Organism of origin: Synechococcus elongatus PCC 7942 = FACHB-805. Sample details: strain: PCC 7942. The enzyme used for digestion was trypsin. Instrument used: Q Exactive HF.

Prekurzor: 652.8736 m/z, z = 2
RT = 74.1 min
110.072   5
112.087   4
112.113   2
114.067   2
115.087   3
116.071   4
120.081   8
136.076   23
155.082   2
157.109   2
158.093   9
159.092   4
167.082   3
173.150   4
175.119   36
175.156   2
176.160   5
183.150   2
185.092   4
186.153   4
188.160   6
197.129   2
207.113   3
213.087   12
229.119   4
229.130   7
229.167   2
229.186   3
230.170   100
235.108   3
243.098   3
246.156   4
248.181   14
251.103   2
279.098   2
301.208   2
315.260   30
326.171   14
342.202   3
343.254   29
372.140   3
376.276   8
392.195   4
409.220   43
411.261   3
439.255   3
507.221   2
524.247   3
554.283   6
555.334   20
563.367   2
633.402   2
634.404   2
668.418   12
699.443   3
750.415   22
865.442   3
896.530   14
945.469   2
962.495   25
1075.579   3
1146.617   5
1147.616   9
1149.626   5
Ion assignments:
- 175.119: y1 +R
- 246.156: y2 +A
- 409.220: y3 +Y
- 524.247: y4 +D
- 750.415: y6 +LI
- 865.442: y7 +D
- 962.495: y8 +P
- 343.254: b1 +[TMT6plex]-L
- 555.334: b3 +PD
- 668.418: b4 +L
- 896.530: b6 +ID
- 157.109: y1-H2O
- 158.093: y1-NH3
- 229.130: y2-NH3
- 392.195: y3-NH3
- 507.221: y4-NH3
- 945.469: y8-NH3
- 315.260: a1
- 185.092: int PD-CO
- 207.113: int YA-CO
- 213.087: int PD
- 229.119: int DL
- 235.108: int YA
- 251.103: int DY-CO
- 279.098: int DY
- 326.171: int PDL
- 342.202: int DLI
- 439.255: int PDLI
- 554.283: int PDLID
- 112.087: R-NH3 immonium
- 136.076: Y immonium
- 230.170: whole tag
Rank 1: [TMT6plex]-LPDLIDYAR
Estimated probability: 99%
Other contenders: none
Modified residues: a TMT 6/10/11-plex tag on the N-terminus
Molecular formula: C57[13C]4H98N13[15N]O17
Precursor error: -1.0 ppm
Bonds covered: 8 of 8
Stretches of unproven order: none